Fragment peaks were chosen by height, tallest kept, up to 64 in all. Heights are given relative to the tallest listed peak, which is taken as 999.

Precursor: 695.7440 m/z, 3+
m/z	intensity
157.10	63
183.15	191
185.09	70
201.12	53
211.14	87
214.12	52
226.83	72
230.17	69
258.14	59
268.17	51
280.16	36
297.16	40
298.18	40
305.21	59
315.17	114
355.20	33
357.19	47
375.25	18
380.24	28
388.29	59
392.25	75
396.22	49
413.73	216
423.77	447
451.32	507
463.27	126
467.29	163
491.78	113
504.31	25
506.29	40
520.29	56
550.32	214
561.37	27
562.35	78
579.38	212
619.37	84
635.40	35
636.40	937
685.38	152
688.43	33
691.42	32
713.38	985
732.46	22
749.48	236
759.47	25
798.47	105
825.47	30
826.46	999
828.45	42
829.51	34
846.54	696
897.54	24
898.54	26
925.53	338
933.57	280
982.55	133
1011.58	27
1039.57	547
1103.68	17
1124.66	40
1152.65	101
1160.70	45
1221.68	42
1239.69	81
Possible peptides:
- [TMTpro]-STGYLVGGISPLGQK[TMTpro] - near certain, 99%
Explained intensity: 89%
Backbone bonds with an ion: 13 of 14
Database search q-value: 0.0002
Neutral mass: 2084.210 Da
Order not fixed by the main ion series: T2-G3
Identified fragments:
157.10	63	int VG
183.15	191	int PL-CO
185.09	70	int SP
201.12	53	int IS
211.14	87	int PL
214.12	52	int VGG
226.83	72	?
230.17	69	?
258.14	59	int GIS
268.17	51	int PLG
280.16	36	int ISP-H2O
297.16	40	?
298.18	40	int ISP
305.21	59	whole tag
315.17	114	int GGIS
355.20	33	int GISP
357.19	47	?
375.25	18	y4²⁺
380.24	28	?
388.29	59	?
392.25	75	b1
396.22	49	int PLGQ
413.73	216	?
423.77	447	y5²⁺
451.32	507	y1
463.27	126	?
467.29	163	y6²⁺
491.78	113	?
504.31	25	?
506.29	40	?
520.29	56	?
550.32	214	b3
561.37	27	y2-H2O
562.35	78	y2-NH3
579.38	212	y2
619.37	84	y3-NH3
635.40	35	?
636.40	937	y3
685.38	152	a4
688.43	33	?
691.42	32	?
713.38	985	b4
732.46	22	y4-NH3
749.48	236	y4
759.47	25	?
798.47	105	a5
825.47	30	?
826.46	999	b5
828.45	42	?
829.51	34	y5-NH3
846.54	696	y5
897.54	24	a6
898.54	26	a6 M+1
925.53	338	b6
933.57	280	y6
982.55	133	b7
1011.58	27	a8
1039.57	547	b8
1103.68	17	y8
1124.66	40	a9
1152.65	101	b9
1160.70	45	y9
1221.68	42	b10-H2O
1239.69	81	b10

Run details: Proteins were proteolysed with trypsin. Mass spectrometer: Orbitrap Fusion Lumos.